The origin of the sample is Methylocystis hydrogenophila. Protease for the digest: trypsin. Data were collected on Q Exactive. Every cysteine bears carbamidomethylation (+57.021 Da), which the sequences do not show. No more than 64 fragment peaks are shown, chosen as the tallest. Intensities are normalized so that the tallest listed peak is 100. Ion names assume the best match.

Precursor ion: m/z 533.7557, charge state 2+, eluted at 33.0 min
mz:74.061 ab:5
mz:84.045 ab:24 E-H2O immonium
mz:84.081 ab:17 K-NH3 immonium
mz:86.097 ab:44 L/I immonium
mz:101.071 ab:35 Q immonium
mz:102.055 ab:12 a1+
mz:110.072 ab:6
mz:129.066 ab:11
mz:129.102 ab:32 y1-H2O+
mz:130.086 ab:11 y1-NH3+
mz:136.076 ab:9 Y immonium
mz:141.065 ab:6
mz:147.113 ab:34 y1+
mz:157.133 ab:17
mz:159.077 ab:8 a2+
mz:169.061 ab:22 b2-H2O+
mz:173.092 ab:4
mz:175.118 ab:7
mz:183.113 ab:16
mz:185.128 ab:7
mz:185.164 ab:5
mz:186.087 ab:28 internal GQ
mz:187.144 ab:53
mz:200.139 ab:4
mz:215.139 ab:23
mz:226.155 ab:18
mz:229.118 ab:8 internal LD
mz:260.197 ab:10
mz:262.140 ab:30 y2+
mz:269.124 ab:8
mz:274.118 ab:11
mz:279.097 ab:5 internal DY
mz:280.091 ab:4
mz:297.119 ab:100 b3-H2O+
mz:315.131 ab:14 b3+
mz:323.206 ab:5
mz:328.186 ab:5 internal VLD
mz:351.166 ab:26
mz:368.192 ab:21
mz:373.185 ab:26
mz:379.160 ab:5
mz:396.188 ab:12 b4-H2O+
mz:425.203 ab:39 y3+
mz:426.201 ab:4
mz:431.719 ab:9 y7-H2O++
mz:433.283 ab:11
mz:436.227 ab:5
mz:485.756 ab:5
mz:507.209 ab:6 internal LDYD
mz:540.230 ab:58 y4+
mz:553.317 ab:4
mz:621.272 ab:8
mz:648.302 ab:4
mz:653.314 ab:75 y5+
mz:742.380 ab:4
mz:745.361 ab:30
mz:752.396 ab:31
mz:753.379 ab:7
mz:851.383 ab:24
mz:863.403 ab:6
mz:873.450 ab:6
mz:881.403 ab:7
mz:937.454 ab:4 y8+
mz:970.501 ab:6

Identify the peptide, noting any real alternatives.
EGQVLDYDK - firm, 99%